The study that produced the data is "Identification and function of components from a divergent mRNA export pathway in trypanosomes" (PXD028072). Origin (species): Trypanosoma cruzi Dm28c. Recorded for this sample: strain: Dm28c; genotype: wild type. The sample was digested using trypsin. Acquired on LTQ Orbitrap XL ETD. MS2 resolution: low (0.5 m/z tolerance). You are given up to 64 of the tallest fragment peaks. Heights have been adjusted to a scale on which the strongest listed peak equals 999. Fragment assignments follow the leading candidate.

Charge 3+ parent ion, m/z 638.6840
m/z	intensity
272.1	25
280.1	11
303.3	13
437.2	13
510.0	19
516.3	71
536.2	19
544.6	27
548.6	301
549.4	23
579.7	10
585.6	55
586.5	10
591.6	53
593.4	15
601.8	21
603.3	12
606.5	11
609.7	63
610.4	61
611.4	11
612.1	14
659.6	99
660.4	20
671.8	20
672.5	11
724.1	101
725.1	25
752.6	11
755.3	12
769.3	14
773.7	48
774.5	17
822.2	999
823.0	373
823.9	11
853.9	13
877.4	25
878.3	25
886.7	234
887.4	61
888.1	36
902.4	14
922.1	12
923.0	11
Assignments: {"y9^2": 544.6, "y12^2 +EVM": 724.1, "y13^2 +V": 773.7, "y14^2 +P": 822.2, "y14^3": 548.6, "y15^2 +E": 886.7, "y15^3": 591.6, "b3 +AAE": 272.1, "y11^2 or y5": 659.6}
ID: AAEPVEVMLTLTQLDKR
How sure: 99%
Modifications: none; Molecular formula: C83H144N22O27S; Monoisotopic mass: 1913.0292 Da; Precursor mass error: +0.5 ppm; Explained intensity: 62%; Backbone bonds with an ion: 5 of 16; Protein: Cytoskeleton-associated protein CAP5.5 (TCDM_05540, V5DES7); Position in protein: 550-566; Species: Trypanosoma cruzi; Precursor neutral mass: 1913.030 Da; Order taken from the database: E6-M8, L9-R17